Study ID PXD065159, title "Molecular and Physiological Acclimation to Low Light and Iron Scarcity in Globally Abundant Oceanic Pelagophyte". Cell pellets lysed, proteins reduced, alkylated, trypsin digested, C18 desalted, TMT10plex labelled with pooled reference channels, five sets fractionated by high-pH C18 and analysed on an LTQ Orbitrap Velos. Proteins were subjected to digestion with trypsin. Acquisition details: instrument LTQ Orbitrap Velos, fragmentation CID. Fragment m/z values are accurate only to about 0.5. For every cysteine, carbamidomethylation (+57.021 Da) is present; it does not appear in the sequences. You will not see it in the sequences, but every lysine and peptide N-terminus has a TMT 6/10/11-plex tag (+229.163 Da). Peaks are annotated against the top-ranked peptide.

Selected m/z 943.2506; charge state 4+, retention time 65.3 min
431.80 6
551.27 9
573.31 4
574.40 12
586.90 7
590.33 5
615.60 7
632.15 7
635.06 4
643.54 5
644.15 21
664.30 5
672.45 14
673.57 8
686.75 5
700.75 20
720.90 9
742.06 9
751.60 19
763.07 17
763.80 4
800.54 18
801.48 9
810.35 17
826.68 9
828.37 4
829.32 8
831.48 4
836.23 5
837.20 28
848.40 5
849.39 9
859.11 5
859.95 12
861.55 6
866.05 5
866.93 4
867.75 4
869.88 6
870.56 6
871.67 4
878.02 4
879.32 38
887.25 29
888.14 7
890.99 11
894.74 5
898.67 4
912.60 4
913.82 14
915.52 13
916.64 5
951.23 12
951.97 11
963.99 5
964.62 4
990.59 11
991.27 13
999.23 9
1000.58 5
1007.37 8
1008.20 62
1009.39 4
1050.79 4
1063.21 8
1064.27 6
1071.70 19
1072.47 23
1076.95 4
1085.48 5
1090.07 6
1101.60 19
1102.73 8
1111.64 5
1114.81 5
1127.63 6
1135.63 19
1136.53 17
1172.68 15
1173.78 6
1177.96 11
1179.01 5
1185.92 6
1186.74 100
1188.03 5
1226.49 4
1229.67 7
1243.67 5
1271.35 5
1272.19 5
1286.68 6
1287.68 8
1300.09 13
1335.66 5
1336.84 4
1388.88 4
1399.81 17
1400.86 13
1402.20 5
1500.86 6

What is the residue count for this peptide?
Number of residues: 29.

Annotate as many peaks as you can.
y6²⁺ at 574.40, y9²⁺ at 763.07, y11²⁺ at 887.25, y13²⁺ at 951.23, y15²⁺ at 1071.70, y16²⁺ at 1135.63, y19²⁺ at 1271.35, y20²⁺ at 1300.09, b3 at 573.31, b4 at 672.45, b5 at 800.54, b6 at 915.52, b8 at 1101.60, b9 at 1172.68, b10 at 1229.67, b11 at 1286.68, b13 at 1500.86, b15²⁺ at 879.32, b18-H2O²⁺ at 990.59, b12 or y22²⁺ at 1399.81, b4 M+1 at 673.57, b5 M+1 at 801.48, b6 M+1 at 916.64, b8 M+1 at 1102.73, b9 M+1 at 1173.78

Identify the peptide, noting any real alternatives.
- QTNVQDGEAGGITQQIGATFFDDATLKEK, probability 99%

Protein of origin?
Eukaryotic translation initiation factor 5B (PCAL00307_LOCUS9961, A0A7S3ZUV1), residues 376 to 404 (not unique: other genes encoding it, 1).

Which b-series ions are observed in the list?
b3, b4, b5, b6, b8, b9, b10, b11, b13 and b15.